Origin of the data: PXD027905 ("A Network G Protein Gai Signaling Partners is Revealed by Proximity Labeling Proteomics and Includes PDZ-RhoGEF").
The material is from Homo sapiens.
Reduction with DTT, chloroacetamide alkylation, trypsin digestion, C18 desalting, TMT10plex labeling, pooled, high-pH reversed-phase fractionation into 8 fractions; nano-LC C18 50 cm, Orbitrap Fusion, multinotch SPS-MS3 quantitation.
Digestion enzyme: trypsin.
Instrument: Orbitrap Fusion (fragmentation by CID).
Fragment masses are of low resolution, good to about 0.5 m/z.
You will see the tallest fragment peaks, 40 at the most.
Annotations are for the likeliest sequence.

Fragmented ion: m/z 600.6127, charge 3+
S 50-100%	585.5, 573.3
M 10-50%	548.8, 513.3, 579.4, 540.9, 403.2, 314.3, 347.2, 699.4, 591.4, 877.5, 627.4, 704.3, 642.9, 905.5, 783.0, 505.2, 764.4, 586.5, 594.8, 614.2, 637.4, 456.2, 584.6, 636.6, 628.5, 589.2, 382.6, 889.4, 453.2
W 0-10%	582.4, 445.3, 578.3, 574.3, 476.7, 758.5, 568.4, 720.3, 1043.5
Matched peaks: y3 +NNR (403.2), y5 +GI (573.3), y6 +M (704.3), y9 +GGA (889.4), y9^2 (445.3), y14^2 (720.3), b5 (764.4), b8^2 +M[Oxidation]GG (513.3), b9^2 +A (548.8), b10^2 +M (614.2), b11^2 +G (642.9), b12^2 +I (699.4), precursor-H2O^3 (594.8), y5 13C (574.3)
Candidates, best first:
  [TMT6plex]-MGQM[Oxidation]AM[Oxidation]GGAMGINNR (prob. 60%)
  [TMT6plex]-M[Oxidation]GQMAM[Oxidation]GGAMGINNR (prob. 20%)
  [TMT6plex]-MGQM[Oxidation]AMGGAM[Oxidation]GINNR (prob. 10%)
  [TMT6plex]-M[Oxidation]GQMAMGGAM[Oxidation]GINNR (prob. 5%)
Organism: Homo sapiens | Precursor neutral mass: 1798.816 Da